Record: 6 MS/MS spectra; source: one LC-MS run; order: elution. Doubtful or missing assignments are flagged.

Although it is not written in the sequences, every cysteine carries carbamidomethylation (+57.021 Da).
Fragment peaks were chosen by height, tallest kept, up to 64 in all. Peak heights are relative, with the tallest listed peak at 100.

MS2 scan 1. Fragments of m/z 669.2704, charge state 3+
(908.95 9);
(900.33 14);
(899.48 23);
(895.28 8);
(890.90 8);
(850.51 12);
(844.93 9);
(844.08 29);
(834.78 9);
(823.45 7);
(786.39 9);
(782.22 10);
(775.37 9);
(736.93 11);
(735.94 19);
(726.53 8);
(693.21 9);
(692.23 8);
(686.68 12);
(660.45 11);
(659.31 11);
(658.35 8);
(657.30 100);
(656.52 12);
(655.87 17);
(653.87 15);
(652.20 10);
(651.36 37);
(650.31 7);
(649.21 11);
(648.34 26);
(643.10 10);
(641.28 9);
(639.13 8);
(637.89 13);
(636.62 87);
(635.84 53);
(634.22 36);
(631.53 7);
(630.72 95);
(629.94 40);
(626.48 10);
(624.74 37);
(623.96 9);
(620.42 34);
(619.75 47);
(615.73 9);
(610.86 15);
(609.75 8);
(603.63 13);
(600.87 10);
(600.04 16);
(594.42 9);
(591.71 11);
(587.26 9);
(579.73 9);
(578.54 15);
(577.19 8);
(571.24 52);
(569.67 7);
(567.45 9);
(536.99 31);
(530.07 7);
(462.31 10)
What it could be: {"AKTTQEGSS[+79.9663]ADDTGDTEGR": 0.40, "AKTTQEGS[+79.9663]SADDTGDTEGR": 0.30, "AKTT[+79.9663]QEGSSADDTGDTEGR": 0.10, "AKT[+79.9663]TQEGSSADDTGDTEGR": 0.10}
The site of the modification is ambiguous.
Species: Mus musculus
What each peak is (best match):
(908.95 9) <?>;
(900.33 14) <?>;
(899.48 23) <?>;
(895.28 8) <?>;
(890.90 8) <?>;
(850.51 12) <y8>;
(844.93 9) <?>;
(844.08 29) <?>;
(834.78 9) <?>;
(823.45 7) <b16^2>;
(786.39 9) <?>;
(782.22 10) <?>;
(775.37 9) <?>;
(736.93 11) <?>;
(735.94 19) <?>;
(726.53 8) <?>;
(693.21 9) <?>;
(692.23 8) <?>;
(686.68 12) <b13^2>;
(660.45 11) <?>;
(659.31 11) <b6>;
(658.35 8) <?>;
(657.30 100) <?>;
(656.52 12) <?>;
(655.87 17) <?>;
(653.87 15) <?>;
(652.20 10) <?>;
(651.36 37) <?>;
(650.31 7) <?>;
(649.21 11) <?>;
(648.34 26) <?>;
(643.10 10) <?>;
(641.28 9) <b6-H2O>;
(639.13 8) <?>;
(637.89 13) <?>;
(636.62 87) <parent-H3PO4^3>;
(635.84 53) <?>;
(634.22 36) <y6>;
(631.53 7) <?>;
(630.72 95) <?>;
(629.94 40) <?>;
(626.48 10) <?>;
(624.74 37) <?>;
(623.96 9) <?>;
(620.42 34) <?>;
(619.75 47) <?>;
(615.73 9) <?>;
(610.86 15) <?>;
(609.75 8) <?>;
(603.63 13) <?>;
(600.87 10) <?>;
(600.04 16) <?>;
(594.42 9) <?>;
(591.71 11) <?>;
(587.26 9) <b12-H3PO4^2>;
(579.73 9) <?>;
(578.54 15) <?>;
(577.19 8) <y5>;
(571.24 52) <?>;
(569.67 7) <b11-H2O^2>;
(567.45 9) <?>;
(536.99 31) <?>;
(530.07 7) <?>;
(462.31 10) <y4>

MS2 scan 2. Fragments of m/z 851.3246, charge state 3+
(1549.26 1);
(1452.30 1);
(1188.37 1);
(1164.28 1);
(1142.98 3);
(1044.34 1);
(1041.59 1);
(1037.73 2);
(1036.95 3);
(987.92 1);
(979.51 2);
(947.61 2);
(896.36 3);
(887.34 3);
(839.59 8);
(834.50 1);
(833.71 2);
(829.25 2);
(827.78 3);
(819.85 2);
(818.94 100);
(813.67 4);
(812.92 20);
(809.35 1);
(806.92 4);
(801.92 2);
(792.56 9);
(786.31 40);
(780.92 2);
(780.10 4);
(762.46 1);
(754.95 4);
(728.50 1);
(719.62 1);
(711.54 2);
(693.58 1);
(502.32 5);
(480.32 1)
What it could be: {"[-17.0265]-QRPDS[+79.9663]DS[+79.9663]DSSSEDKRGNEGSQK": 0.60, "[-17.0265]-QRPDS[+79.9663]DSDS[+79.9663]SSEDKRGNEGSQK": 0.05}
The site of the modification is ambiguous.
What each peak is (best match):
(1549.26 1) <?>;
(1452.30 1) <?>;
(1188.37 1) <?>;
(1164.28 1) <?>;
(1142.98 3) <y20^2>;
(1044.34 1) <?>;
(1041.59 1) <?>;
(1037.73 2) <?>;
(1036.95 3) <y18^2>;
(987.92 1) <?>;
(979.51 2) <?>;
(947.61 2) <?>;
(896.36 3) <?>;
(887.34 3) <?>;
(839.59 8) <b14^2>;
(834.50 1) <?>;
(833.71 2) <?>;
(829.25 2) <?>;
(827.78 3) <?>;
(819.85 2) <?>;
(818.94 100) <parent-H3PO4^3>;
(813.67 4) <?>;
(812.92 20) <?>;
(809.35 1) <?>;
(806.92 4) <?>;
(801.92 2) <?>;
(792.56 9) <?>;
(786.31 40) <?>;
(780.92 2) <?>;
(780.10 4) <?>;
(762.46 1) <?>;
(754.95 4) <y14^2>;
(728.50 1) <?>;
(719.62 1) <?>;
(711.54 2) <?>;
(693.58 1) <?>;
(502.32 5) <y9^2>;
(480.32 1) <?>

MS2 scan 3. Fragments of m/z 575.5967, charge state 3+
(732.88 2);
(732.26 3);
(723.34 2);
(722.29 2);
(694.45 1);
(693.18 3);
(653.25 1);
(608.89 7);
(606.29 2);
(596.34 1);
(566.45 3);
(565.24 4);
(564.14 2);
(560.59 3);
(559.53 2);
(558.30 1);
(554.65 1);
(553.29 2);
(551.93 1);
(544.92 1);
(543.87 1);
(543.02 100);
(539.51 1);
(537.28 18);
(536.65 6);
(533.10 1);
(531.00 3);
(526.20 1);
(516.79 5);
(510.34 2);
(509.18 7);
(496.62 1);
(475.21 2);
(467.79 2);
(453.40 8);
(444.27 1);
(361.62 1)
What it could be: {"VRGPVSGS[+79.9663]PDSMNVSR": 0.98}
Theoretical neutral mass: 1723.7713 Da
Backbone bonds with an ion: 7 of 15
Species: Mus musculus
What each peak is:
(732.88 2) <?>;
(732.26 3) <b14^2>;
(723.34 2) <?>;
(722.29 2) <?>;
(694.45 1) <?>;
(693.18 3) <y6>;
(653.25 1) <?>;
(608.89 7) <y11^2>;
(606.29 2) <y5>;
(596.34 1) <?>;
(566.45 3) <?>;
(565.24 4) <y10^2>;
(564.14 2) <?>;
(560.59 3) <?>;
(559.53 2) <?>;
(558.30 1) <?>;
(554.65 1) <?>;
(553.29 2) <?>;
(551.93 1) <?>;
(544.92 1) <?>;
(543.87 1) <?>;
(543.02 100) <parent-H3PO4^3>;
(539.51 1) <?>;
(537.28 18) <?>;
(536.65 6) <?>;
(533.10 1) <?>;
(531.00 3) <?>;
(526.20 1) <?>;
(516.79 5) <?>;
(510.34 2) <b5 13C>;
(509.18 7) <b5>;
(496.62 1) <?>;
(475.21 2) <y4>;
(467.79 2) <?>;
(453.40 8) <y8^2>;
(444.27 1) <?>;
(361.62 1) <?>

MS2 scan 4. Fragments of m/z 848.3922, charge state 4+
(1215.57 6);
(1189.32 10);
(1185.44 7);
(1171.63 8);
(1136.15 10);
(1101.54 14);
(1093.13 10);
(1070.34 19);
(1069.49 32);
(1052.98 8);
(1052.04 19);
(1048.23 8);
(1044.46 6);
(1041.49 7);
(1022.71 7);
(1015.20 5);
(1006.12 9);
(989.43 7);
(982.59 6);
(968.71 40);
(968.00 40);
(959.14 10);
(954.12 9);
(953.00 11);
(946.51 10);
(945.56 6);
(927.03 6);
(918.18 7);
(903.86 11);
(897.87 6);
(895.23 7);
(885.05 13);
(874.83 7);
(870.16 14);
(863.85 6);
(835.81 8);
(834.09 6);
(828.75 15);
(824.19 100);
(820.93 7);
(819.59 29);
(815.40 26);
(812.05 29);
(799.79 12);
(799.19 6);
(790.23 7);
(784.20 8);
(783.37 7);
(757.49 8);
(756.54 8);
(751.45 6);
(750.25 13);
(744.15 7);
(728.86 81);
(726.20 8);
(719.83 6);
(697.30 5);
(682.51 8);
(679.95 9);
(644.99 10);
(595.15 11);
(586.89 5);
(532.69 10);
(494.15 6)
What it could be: {"LHDDEAMETEKPLLPSQPAVS[+79.9663]PQAST[+79.9663]PVSR": 0.40, "LHDDEAMETEKPLLPSQPAVS[+79.9663]PQASTPVS[+79.9663]R": 0.25, "LHDDEAMETEKPLLPSQPAVS[+79.9663]PQAS[+79.9663]TPVSR": 0.20}
The site of the modification is ambiguous.
What each peak is (best match):
(1215.57 6) <?>;
(1189.32 10) <y10>;
(1185.44 7) <?>;
(1171.63 8) <?>;
(1136.15 10) <b21-H3PO4^2>;
(1101.54 14) <b20^2 or y20-H2O^2>;
(1093.13 10) <?>;
(1070.34 19) <?>;
(1069.49 32) <?>;
(1052.98 8) <?>;
(1052.04 19) <b19^2>;
(1048.23 8) <?>;
(1044.46 6) <?>;
(1041.49 7) <?>;
(1022.71 7) <?>;
(1015.20 5) <?>;
(1006.12 9) <?>;
(989.43 7) <?>;
(982.59 6) <?>;
(968.71 40) <?>;
(968.00 40) <b17^2>;
(959.14 10) <b17-H2O^2>;
(954.12 9) <?>;
(953.00 11) <?>;
(946.51 10) <?>;
(945.56 6) <?>;
(927.03 6) <?>;
(918.18 7) <?>;
(903.86 11) <b16^2>;
(897.87 6) <?>;
(895.23 7) <?>;
(885.05 13) <y16^2>;
(874.83 7) <?>;
(870.16 14) <?>;
(863.85 6) <?>;
(835.81 8) <?>;
(834.09 6) <?>;
(828.75 15) <?>;
(824.19 100) <parent-H3PO4^4>;
(820.93 7) <?>;
(819.59 29) <?>;
(815.40 26) <?>;
(812.05 29) <?>;
(799.79 12) <?>;
(799.19 6) <?>;
(790.23 7) <?>;
(784.20 8) <?>;
(783.37 7) <?>;
(757.49 8) <?>;
(756.54 8) <?>;
(751.45 6) <?>;
(750.25 13) <?>;
(744.15 7) <?>;
(728.86 81) <y13^2>;
(726.20 8) <y6>;
(719.83 6) <?>;
(697.30 5) <?>;
(682.51 8) <?>;
(679.95 9) <?>;
(644.99 10) <y11^2>;
(595.15 11) <?>;
(586.89 5) <?>;
(532.69 10) <?>;
(494.15 6) <?>

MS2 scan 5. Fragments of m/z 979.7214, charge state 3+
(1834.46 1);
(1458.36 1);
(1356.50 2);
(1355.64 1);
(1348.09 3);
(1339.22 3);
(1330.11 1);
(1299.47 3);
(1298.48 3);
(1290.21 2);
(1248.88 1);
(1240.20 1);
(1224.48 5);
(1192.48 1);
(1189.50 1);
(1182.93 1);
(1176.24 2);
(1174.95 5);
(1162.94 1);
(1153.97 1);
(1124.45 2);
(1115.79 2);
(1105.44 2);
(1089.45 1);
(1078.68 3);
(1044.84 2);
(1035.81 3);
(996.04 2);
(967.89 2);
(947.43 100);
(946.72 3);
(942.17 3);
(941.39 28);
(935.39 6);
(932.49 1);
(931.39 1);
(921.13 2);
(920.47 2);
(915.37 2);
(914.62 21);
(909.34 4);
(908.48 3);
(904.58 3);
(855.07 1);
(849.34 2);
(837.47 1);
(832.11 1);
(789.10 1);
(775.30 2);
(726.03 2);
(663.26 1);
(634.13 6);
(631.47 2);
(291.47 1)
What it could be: {"KNTFTAWS[+79.9663]EEDS[+79.9663]DYEIDDRDVNK": 0.95}
Theoretical neutral mass: 2936.1427 Da
Backbone bonds with an ion: 3 of 22
Species: Mus musculus
What each peak is:
(1834.46 1) <?>;
(1458.36 1) <?>;
(1356.50 2) <y22-H3PO4^2>;
(1355.64 1) <?>;
(1348.09 3) <y21^2>;
(1339.22 3) <?>;
(1330.11 1) <?>;
(1299.47 3) <y21-H3PO4^2>;
(1298.48 3) <?>;
(1290.21 2) <?>;
(1248.88 1) <?>;
(1240.20 1) <?>;
(1224.48 5) <?>;
(1192.48 1) <?>;
(1189.50 1) <?>;
(1182.93 1) <?>;
(1176.24 2) <?>;
(1174.95 5) <y19-H3PO4^2>;
(1162.94 1) <?>;
(1153.97 1) <?>;
(1124.45 2) <y18-H3PO4^2>;
(1115.79 2) <?>;
(1105.44 2) <?>;
(1089.45 1) <?>;
(1078.68 3) <?>;
(1044.84 2) <?>;
(1035.81 3) <y16-H2O^2>;
(996.04 2) <y16-H3PO4^2>;
(967.89 2) <?>;
(947.43 100) <parent-H3PO4^3>;
(946.72 3) <?>;
(942.17 3) <?>;
(941.39 28) <?>;
(935.39 6) <?>;
(932.49 1) <?>;
(931.39 1) <?>;
(921.13 2) <?>;
(920.47 2) <?>;
(915.37 2) <?>;
(914.62 21) <?>;
(909.34 4) <?>;
(908.48 3) <?>;
(904.58 3) <y22-H3PO4^3>;
(855.07 1) <?>;
(849.34 2) <?>;
(837.47 1) <?>;
(832.11 1) <?>;
(789.10 1) <?>;
(775.30 2) <?>;
(726.03 2) <y12-H3PO4^2>;
(663.26 1) <?>;
(634.13 6) <y10^2>;
(631.47 2) <y5>;
(291.47 1) <?>

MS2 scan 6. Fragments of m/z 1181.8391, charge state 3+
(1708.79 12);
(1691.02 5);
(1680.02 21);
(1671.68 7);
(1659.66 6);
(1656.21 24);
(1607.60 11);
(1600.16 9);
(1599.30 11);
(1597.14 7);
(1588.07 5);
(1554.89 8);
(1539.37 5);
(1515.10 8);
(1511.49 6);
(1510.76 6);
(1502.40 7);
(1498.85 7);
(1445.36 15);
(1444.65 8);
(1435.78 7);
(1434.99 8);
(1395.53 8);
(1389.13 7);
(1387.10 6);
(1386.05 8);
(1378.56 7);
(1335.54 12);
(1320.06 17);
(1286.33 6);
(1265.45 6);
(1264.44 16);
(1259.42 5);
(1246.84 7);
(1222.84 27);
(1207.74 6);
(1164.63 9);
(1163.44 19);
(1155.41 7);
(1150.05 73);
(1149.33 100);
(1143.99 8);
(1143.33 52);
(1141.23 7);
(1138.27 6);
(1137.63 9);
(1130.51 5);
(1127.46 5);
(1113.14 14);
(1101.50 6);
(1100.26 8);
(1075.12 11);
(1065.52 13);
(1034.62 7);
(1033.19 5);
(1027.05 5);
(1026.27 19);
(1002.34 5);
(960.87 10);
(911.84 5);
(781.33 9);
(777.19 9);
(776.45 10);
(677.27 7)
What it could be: {"KGS[+79.9663]STDISEDWEKDFDLDMTEEEVQMALSK": 0.40, "KGSS[+79.9663]TDISEDWEKDFDLDMTEEEVQMALSK": 0.35, "KGSSTDIS[+79.9663]EDWEKDFDLDMTEEEVQMALSK": 0.15, "KGSST[+79.9663]DISEDWEKDFDLDMTEEEVQMALSK": 0.15}
The site of the modification is ambiguous.
Species: Mus musculus
What each peak is (best match):
(1708.79 12) <?>;
(1691.02 5) <?>;
(1680.02 21) <y28^2>;
(1671.68 7) <?>;
(1659.66 6) <?>;
(1656.21 24) <?>;
(1607.60 11) <?>;
(1600.16 9) <?>;
(1599.30 11) <b27^2>;
(1597.14 7) <?>;
(1588.07 5) <?>;
(1554.89 8) <?>;
(1539.37 5) <?>;
(1515.10 8) <?>;
(1511.49 6) <?>;
(1510.76 6) <y13>;
(1502.40 7) <y25^2>;
(1498.85 7) <?>;
(1445.36 15) <?>;
(1444.65 8) <y24^2>;
(1435.78 7) <?>;
(1434.99 8) <?>;
(1395.53 8) <y12>;
(1389.13 7) <?>;
(1387.10 6) <?>;
(1386.05 8) <?>;
(1378.56 7) <y12-NH3>;
(1335.54 12) <b23-H3PO4^2 or y22-H2O^2>;
(1320.06 17) <b22^2>;
(1286.33 6) <b11>;
(1265.45 6) <y11 13C>;
(1264.44 16) <y11>;
(1259.42 5) <?>;
(1246.84 7) <?>;
(1222.84 27) <y20^2>;
(1207.74 6) <?>;
(1164.63 9) <y10 13C>;
(1163.44 19) <y10>;
(1155.41 7) <?>;
(1150.05 73) <?>;
(1149.33 100) <parent-H3PO4^3>;
(1143.99 8) <?>;
(1143.33 52) <?>;
(1141.23 7) <?>;
(1138.27 6) <?>;
(1137.63 9) <?>;
(1130.51 5) <?>;
(1127.46 5) <?>;
(1113.14 14) <?>;
(1101.50 6) <?>;
(1100.26 8) <b10>;
(1075.12 11) <b18^2>;
(1065.52 13) <?>;
(1034.62 7) <y9>;
(1033.19 5) <?>;
(1027.05 5) <?>;
(1026.27 19) <b18-H3PO4^2>;
(1002.34 5) <b10-H3PO4>;
(960.87 10) <b16^2>;
(911.84 5) <b16-H3PO4^2>;
(781.33 9) <?>;
(777.19 9) <?>;
(776.45 10) <y7>;
(677.27 7) <y6>

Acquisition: Sample source (organism): Mus musculus. Proteolysis: trypsin. Fragmentation was carried out by CID, with LTQ Orbitrap as the instrument. MS2 resolution: low (0.5 m/z tolerance).